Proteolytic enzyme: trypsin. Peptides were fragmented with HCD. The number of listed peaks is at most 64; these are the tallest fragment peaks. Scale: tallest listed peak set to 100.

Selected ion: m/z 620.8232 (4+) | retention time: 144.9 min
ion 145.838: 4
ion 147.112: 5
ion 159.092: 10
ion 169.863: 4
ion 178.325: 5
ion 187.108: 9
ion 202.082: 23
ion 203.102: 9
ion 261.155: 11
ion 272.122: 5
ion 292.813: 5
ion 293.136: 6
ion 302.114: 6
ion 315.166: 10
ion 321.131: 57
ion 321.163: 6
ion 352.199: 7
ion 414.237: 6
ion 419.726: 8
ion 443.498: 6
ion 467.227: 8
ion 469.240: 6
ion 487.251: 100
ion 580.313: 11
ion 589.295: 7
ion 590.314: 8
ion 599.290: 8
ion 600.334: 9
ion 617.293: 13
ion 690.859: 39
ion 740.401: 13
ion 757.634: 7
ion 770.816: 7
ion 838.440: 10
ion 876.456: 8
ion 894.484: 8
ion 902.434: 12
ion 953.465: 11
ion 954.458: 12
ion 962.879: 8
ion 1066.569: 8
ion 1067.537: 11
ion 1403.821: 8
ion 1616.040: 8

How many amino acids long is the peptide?
23 residues in total.

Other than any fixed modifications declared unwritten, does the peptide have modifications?
Negative.

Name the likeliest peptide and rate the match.
1. TTLDWLGDVVSNLLDTHIPEGGK, 0.99

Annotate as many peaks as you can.
y1	147.112
imm W	159.092
y2-NH3	187.108
int(SN)	202.082
b2	203.102
y3	261.155
int(GDV)	272.122
int(DW)	302.114
int(SNL)	315.166
int(THI)	352.199
int(VSNL)	414.237
y8²⁺	419.726
int(LDTH)	467.227
y5-H2O	469.240
y5	487.251
a5	589.295
y11²⁺	590.314
y6	600.334
b5	617.293
y13²⁺	690.859
y14²⁺	740.401
y8	838.440
b8	902.434
y9	953.465

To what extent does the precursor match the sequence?
From the calculated m/z, 620.8221, an error of +1.7 ppm follows.

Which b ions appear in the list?
b2, b5 and b8.

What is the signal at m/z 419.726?
m/z: 419.726 | Ion: y8²⁺ | Description: the last 8 residues (THIPEGGK), charge 2+

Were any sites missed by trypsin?
No site was missed.